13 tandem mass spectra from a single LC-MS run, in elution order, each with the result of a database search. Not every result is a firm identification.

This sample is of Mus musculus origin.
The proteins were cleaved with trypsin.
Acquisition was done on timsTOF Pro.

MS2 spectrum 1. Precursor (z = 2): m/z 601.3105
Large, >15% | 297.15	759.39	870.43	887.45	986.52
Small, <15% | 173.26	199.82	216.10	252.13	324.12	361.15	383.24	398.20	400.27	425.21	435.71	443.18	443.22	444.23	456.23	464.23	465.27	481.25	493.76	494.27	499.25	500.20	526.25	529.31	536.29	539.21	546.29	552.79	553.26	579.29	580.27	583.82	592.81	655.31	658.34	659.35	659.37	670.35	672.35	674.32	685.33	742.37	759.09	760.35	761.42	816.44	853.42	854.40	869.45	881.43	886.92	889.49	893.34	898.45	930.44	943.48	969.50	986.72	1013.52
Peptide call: (+57.02)-GTVQTEEKPR (tentative, 50%) or something unlisted (tentative, 50%)
Marked peaks: 216.10 = b2; 297.15 = b3-H2O; 383.24 = y3-NH3; 400.27 = y3; 425.21 = b4-H2O; 435.71 = y7-NH3++; 443.22 = b4; 444.23 = y7++; 493.76 = y8++; 529.31 = y4; 655.31 = b6-H2O; 658.34 = y5; 742.37 = y6-NH3; 759.39 = y6; 869.45 = y7-H2O; 870.43 = y7-NH3; 887.45 = y7; 930.44 = b8; 969.50 = y8-NH3; 986.52 = y8

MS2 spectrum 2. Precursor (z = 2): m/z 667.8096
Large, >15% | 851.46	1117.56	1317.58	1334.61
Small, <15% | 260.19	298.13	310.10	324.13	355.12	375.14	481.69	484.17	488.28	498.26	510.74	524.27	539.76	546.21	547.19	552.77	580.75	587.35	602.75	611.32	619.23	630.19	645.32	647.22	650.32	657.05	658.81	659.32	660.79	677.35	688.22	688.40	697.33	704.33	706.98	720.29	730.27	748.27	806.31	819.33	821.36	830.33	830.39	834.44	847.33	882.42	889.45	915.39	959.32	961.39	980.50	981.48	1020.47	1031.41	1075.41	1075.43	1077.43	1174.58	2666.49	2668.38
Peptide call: C(+57.02)GHEYTVNNLK (firm, 99%)
Calculated monoisotopic mass: 1333.6085 Da
Explained intensity: 64%
Stretches of unproven order: L10-K11
Marked peaks: 260.19 = y2; 324.13 = GHE internal; 355.12 = b3; 484.17 = b4; 488.28 = y4; 587.35 = y5; 619.23 = a5; 647.22 = b5; 658.81 = precursor-H2O++; 688.40 = y6; 730.27 = b6-H2O; 748.27 = b6; 834.44 = y7-NH3; 847.33 = b7; 851.46 = y7; 961.39 = b8; 980.50 = y8; 1075.43 = b9; 1117.56 = y9; 1174.58 = y10; 1334.61 = precursor

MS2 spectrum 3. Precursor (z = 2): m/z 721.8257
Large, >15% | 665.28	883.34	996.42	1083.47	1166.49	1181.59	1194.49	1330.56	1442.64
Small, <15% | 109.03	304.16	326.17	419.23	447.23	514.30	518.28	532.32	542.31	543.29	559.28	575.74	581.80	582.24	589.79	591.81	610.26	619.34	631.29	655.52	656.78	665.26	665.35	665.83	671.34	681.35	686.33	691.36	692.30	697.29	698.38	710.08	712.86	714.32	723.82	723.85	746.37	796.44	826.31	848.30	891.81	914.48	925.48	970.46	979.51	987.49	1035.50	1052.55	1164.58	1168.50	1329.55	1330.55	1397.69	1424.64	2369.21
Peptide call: IYT(-18.01)SIGEDYDER (good, 90%)
Calculated monoisotopic mass: 1441.6361 Da
Explained intensity: 53%
Stretches of unproven order: Y9-D10, E11-R12
Marked peaks: 304.16 = y2; 419.23 = a4; 447.23 = b4; 582.24 = y4; 656.78 = y11-NH3++; 665.28 = y11++; 697.29 = y5; 746.37 = b7; 826.31 = y6; 883.34 = y7; 996.42 = y8; 1083.47 = y9; 1166.49 = y10; 1329.55 = y11; 1330.55 = y11 isotope; 1442.64 = precursor

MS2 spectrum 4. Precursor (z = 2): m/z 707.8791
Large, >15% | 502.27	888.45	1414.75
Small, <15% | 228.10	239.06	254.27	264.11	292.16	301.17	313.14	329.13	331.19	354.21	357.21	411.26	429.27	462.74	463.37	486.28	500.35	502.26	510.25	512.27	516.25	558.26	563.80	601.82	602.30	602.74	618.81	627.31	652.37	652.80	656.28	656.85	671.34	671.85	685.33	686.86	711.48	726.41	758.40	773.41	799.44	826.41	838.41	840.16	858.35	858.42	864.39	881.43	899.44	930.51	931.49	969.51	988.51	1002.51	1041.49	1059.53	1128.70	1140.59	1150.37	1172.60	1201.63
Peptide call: NKLE(+57.02)GLEDALQK (speculative, 10%) or NKLEGLE(+57.02)DALQK (speculative, 10%) or NKLEGLED(+57.02)ALQK (speculative, 10%) or something unlisted (fair, 70%)
Marked peaks (first sequence): 1059.53 = y9; 1140.59 = b10; 1172.60 = y10; 1414.75 = precursor

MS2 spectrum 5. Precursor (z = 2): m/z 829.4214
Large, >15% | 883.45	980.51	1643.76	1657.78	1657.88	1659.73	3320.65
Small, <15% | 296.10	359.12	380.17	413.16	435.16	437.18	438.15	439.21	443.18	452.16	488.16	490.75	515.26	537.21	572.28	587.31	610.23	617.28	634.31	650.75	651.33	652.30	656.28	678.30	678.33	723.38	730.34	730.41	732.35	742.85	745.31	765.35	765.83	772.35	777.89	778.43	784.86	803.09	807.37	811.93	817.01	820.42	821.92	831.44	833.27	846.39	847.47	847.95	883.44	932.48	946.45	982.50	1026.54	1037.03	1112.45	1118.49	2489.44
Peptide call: LLQC(+57.02)YPPPED(+57.02)AAVK (speculative, 20%) or LLQC(+57.02)YPPPE(+57.02)DAAVK (speculative, 20%) or something unlisted (tentative, 60%)
Marked peaks (first sequence): 490.75 = y9++; 515.26 = b4; 572.28 = y10++; 652.30 = y11++; 678.33 = b5; 820.42 = precursor-H2O++; 883.45 = y8; 980.51 = y9

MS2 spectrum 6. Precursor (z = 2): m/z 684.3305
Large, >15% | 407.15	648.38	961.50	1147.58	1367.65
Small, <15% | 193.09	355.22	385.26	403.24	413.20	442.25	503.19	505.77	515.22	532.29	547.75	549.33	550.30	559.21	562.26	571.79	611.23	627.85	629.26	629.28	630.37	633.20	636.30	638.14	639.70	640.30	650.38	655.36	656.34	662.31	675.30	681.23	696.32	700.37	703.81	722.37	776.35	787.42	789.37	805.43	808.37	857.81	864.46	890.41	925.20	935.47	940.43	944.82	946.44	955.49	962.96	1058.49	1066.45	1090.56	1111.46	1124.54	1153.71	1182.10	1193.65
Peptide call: (+57.02)-YGEPSEVFINR (tentative, 40%) or something unlisted (tentative, 60%)
Marked peaks: 193.09 = a1; 407.15 = b3; 532.29 = y4-NH3; 648.38 = y5; 864.46 = y7; 961.50 = y8; 1090.56 = y9; 1147.58 = y10

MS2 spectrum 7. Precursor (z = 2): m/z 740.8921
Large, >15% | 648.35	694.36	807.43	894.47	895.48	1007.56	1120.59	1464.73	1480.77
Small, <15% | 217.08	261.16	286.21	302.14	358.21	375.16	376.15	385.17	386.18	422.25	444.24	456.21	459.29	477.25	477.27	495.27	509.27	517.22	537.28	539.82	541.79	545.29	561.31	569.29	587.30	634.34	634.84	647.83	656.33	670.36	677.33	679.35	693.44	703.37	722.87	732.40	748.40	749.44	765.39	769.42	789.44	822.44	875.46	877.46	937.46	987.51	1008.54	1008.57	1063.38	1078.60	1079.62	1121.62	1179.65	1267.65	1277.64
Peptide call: SVDTALSIQAHPNK (firm, 99%)
Calculated monoisotopic mass: 1479.7682 Da
Explained intensity: 44%
Stretches of unproven order: S1-D3, Q9-A10, N13-K14
Marked peaks: 261.16 = y2; 302.14 = b3; 358.21 = y3; 385.17 = b4-H2O; 456.21 = b5-H2O; 477.25 = y4-H2O; 495.27 = y4; 569.29 = b6-H2O; 587.30 = b6; 656.33 = b7-H2O; 677.33 = y6-NH3; 694.36 = y6; 769.42 = b8-H2O; 807.43 = y7; 877.46 = y8-NH3; 894.47 = y8; 1007.56 = y9; 1078.60 = y10; 1179.65 = y11; 1277.64 = y12-NH3; 1480.77 = precursor

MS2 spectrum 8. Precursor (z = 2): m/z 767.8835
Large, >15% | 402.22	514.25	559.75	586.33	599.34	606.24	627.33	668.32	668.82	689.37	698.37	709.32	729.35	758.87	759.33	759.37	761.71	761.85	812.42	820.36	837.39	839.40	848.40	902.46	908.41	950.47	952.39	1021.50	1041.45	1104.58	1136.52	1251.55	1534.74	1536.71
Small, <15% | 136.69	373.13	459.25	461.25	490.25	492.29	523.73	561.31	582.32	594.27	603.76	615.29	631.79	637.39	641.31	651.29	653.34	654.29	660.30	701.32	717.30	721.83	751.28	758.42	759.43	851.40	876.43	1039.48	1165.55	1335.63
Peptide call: (+57.02)-ILDDLAQYNEAGR (tentative, 40%) or something unlisted (tentative, 60%)
Marked peaks: 514.25 = b4; 599.34 = a5; 627.33 = b5; 698.37 = b6; 709.32 = y6; 758.87 = precursor-H2O++; 759.37 = precursor-NH3++; 820.36 = y7-NH3; 837.39 = y7; 908.41 = y8; 1021.50 = y9; 1136.52 = y10; 1251.55 = y11; 1534.74 = precursor

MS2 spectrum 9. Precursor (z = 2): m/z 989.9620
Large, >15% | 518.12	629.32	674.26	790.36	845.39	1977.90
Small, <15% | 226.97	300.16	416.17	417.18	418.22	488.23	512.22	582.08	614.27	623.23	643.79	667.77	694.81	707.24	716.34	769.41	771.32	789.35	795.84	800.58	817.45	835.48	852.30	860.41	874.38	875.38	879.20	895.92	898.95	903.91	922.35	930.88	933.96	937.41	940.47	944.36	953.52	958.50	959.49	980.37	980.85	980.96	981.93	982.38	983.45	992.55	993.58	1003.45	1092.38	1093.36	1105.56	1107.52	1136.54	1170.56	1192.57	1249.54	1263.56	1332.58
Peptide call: (+57.02)-TQEEEISFLESPNPSSK (fair, 70%) or something unlisted (speculative, 30%)
Marked peaks: 416.17 = b3; 418.22 = y4; 629.32 = y6; 674.26 = b5; 716.34 = y7; 845.39 = y8; 874.38 = b7; 940.47 = y9-H2O; 958.50 = y9; 980.96 = precursor-H2O++; 1003.45 = b8-H2O; 1105.56 = y10; 1192.57 = y11; 1263.56 = b10; 1332.58 = b11-H2O

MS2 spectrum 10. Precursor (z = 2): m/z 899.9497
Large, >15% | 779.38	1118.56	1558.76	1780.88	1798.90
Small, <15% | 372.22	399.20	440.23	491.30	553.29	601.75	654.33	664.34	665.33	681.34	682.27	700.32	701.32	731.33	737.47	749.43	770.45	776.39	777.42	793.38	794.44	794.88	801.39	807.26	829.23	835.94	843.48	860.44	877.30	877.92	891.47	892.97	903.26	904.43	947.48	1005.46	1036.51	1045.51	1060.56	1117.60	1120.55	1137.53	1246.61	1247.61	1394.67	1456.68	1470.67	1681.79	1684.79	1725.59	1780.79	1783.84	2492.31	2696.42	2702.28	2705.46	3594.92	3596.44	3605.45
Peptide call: QLPDVQLTE(+57.02)EEEAIK (speculative, 10%) or QLPDVQLTEE(+57.02)EEAIK (speculative, 10%) or QLPDVQLTEEE(+57.02)EAIK (speculative, 10%) or QLPDVQLTEEEE(+57.02)AIK (speculative, 5%) or something unlisted (fair, 65%)
Marked peaks (first sequence): 553.29 = b5; 664.34 = b6-NH3; 681.34 = b6; 777.42 = b7-NH3; 779.38 = y13++; 794.44 = b7; 835.94 = y14++; 904.43 = y7; 1005.46 = y8; 1118.56 = y9; 1246.61 = y10; 1798.90 = precursor

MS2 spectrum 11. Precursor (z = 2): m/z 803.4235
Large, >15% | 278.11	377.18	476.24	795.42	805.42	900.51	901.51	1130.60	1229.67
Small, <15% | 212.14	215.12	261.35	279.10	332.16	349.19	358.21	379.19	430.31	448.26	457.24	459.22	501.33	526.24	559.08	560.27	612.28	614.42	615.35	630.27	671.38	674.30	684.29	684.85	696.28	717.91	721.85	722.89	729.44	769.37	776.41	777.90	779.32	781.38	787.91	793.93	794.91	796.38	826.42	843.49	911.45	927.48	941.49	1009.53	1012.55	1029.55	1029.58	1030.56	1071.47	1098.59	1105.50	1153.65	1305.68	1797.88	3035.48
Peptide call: no peptide assigned

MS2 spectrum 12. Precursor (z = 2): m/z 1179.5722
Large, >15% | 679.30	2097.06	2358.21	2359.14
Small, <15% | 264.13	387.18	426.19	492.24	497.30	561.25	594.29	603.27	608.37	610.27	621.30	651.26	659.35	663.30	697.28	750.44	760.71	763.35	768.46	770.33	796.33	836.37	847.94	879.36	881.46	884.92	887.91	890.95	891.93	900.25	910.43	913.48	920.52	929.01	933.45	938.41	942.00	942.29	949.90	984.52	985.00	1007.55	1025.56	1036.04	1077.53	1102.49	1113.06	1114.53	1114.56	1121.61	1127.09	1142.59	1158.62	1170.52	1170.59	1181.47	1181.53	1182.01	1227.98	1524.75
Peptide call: (+57.02)-AYLSEGPYYVKPVATTAVEGAD (fair, 75%) or something unlisted (speculative, 25%)
Marked peaks: 264.13 = a2; 387.18 = LSEG internal; 492.24 = b4; 561.25 = y6; 603.27 = b5-H2O; 621.30 = b5; 763.35 = y8; 890.95 = b16-NH3++; 910.43 = a8; 933.45 = y10; 938.41 = b8; 984.52 = b18++; 1077.53 = b20++; 1113.06 = b21++; 1158.62 = y12; 1170.59 = precursor-H2O++; 1524.75 = b13; 2097.06 = b19

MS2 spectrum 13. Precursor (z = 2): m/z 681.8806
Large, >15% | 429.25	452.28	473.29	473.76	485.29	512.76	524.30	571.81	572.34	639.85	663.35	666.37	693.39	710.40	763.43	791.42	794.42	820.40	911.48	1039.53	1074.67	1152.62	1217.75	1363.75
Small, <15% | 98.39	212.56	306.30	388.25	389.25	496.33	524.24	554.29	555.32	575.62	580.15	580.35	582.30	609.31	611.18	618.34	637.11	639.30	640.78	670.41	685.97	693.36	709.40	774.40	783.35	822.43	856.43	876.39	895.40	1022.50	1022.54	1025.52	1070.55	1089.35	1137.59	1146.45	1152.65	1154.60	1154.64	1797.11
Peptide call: PLIQAMHPSLAGK (firm, 99%)
Calculated monoisotopic mass: 1361.7489 Da
Explained intensity: 38%
Stretches of unproven order: P1-L2, A5-M6, P8-S9, L10-K13
Marked peaks: 388.25 = y4; 452.28 = b4; 555.32 = y6-NH3; 571.81 = b11-NH3++; 572.34 = y6; 709.40 = y7; 774.40 = b7-NH3; 791.42 = b7; 822.43 = y8-H2O; 911.48 = y9; 1022.50 = y10-NH3; 1039.53 = y10; 1152.62 = y11